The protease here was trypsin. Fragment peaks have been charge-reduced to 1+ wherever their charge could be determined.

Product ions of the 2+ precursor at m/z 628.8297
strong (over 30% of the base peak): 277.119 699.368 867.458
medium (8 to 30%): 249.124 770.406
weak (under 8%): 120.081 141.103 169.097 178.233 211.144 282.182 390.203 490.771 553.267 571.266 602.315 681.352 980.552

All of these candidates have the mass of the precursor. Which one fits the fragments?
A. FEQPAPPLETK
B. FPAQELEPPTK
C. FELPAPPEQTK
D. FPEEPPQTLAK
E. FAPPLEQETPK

C fits best. Matched b and y fragment ions: 3 for A, 0 for B, 7 for C, 0 for D and 1 for E.

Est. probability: 99%
Ions assigned: [(120.081, "F immonium"), (141.103, "internal PA-CO"), (169.097, "internal PA"), (211.144, "internal LP"), (249.124, "a_2+"), (277.119, "b_2+"), (282.182, "internal LPA"), (390.203, "b_3+"), (490.771, "y_9++"), (602.315, "y_5+"), (681.352, "y_6-H2O+"), (699.368, "y_6+"), (770.406, "y_7+"), (867.458, "y_8+")]